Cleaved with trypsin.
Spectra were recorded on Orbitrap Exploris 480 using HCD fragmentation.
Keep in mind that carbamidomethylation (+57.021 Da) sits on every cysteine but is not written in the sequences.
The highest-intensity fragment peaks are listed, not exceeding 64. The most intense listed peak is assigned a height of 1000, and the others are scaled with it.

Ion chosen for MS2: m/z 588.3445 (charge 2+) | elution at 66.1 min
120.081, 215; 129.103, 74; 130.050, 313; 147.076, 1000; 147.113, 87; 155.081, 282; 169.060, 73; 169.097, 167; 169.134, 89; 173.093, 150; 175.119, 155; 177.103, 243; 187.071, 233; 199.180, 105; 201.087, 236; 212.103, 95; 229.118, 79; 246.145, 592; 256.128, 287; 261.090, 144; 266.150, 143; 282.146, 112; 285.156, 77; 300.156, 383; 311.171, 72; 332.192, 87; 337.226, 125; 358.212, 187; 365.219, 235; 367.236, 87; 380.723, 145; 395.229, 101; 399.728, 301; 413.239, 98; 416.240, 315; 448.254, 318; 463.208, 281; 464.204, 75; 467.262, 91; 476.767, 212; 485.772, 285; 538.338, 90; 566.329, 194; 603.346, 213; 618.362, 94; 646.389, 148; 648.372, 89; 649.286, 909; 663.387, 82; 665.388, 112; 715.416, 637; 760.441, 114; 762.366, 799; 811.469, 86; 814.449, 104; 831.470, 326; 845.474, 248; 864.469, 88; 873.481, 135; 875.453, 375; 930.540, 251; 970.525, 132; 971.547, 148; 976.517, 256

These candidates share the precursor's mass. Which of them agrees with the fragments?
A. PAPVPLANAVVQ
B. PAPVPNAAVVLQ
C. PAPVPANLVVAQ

PAPVPLANAVVQ, choice A.

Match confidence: 99%
Peak annotations:
147.076: y1
246.145: y2
811.469: y8
169.097: b2
266.150: b3
365.219: b4
646.389: b7
760.441: b8
831.470: b9
930.540: b10
130.050: y1-NH3
229.118: y2-NH3
814.449: b9-NH3
337.226: a4
285.156: NAV internal
467.262: PLANA internal
566.329: PLANAV internal